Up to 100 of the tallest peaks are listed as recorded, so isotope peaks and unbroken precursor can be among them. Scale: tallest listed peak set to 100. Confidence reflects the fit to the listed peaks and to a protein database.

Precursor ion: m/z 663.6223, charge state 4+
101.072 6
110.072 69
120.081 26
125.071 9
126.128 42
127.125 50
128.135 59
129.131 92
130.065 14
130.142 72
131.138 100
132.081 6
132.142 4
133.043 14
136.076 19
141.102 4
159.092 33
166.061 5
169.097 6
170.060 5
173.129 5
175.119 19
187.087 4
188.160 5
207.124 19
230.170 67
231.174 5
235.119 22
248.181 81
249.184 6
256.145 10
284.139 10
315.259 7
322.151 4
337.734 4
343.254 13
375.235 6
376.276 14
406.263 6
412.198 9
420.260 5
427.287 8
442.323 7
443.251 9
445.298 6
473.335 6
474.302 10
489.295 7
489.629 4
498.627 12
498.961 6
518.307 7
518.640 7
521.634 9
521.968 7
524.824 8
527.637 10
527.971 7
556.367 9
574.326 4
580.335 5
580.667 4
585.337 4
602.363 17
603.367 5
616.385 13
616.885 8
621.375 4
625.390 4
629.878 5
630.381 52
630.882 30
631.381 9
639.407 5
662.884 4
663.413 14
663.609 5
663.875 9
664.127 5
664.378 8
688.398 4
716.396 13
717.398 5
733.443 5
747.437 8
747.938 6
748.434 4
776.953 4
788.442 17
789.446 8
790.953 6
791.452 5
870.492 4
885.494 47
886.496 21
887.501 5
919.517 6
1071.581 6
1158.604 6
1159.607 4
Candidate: [TMT6plex]-IVGGC[Carbamidomethyl]VSK[TMT6plex]PHSWPWQVSLR (0.99)
Mods: a TMT 6/10/11-plex tag on the N-terminus, carbamidomethylation on C5 and a TMT 6/10/11-plex tag on K8 | Molecular formula: C116[13C]8H193N31[15N]2O29S | Intensity explained: 74% | Cleavages seen: 13 of 18 | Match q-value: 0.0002 | Protein match: Plasminogen (PLG, P06868) | Position in protein: 584-602 | Neutral mass: 2650.460 Da
Fragment assignments: 101.072 = imm Q, 110.072 = imm H, 126.128 = tag reporter, 127.125 = tag reporter, 128.135 = tag reporter, 129.131 = tag reporter, 130.142 = tag reporter, 131.138 = tag reporter, 132.142 = tag reporter 13C, 133.043 = imm C(cam), 159.092 = imm W, 175.119 = y1, 207.124 = internal-PH-CO, 230.170 = intact tag, 231.174 = intact tag 13C, 235.119 = internal-PH, 256.145 = internal-WP-CO, 284.139 = internal-WP, 315.259 = a1, 322.151 = internal-PHS, 343.254 = b1, 375.235 = y3, 412.198 = internal-PWQ, 427.287 = internal-SK[TMT6plex]-H2O, 442.323 = b2, 443.251 = y7++, 445.298 = internal-SK[TMT6plex], 474.302 = y4, 498.627 = b10+++, 498.961 = b10+++ 13C, 527.637 = b11+++, 527.971 = b11+++ 13C, 556.367 = b4, 585.337 = y5-NH3, 602.363 = y5, 603.367 = y5 13C, 621.375 = b8-H2O++, 630.381 = b8++, 630.882 = b8++ 13C, 631.381 = b8++ 13C2, 688.398 = a5, 716.396 = b5, 717.398 = b5 13C, 747.437 = b10++, 747.938 = b10++ 13C, 748.434 = b10++ 13C2, 788.442 = y6, 789.446 = y6 13C, 790.953 = b11++, 791.452 = b11++ 13C, 885.494 = y7, 886.496 = y7 13C, 887.501 = y7 13C2, 1071.581 = y8, 1158.604 = y9, 1159.607 = y9 13C

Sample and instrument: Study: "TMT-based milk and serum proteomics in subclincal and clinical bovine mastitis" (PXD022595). In terms of species, the sample is from Bos taurus. Experimental condition: material: serum. The proteins had been digested by trypsin. MS instrument: Q Exactive.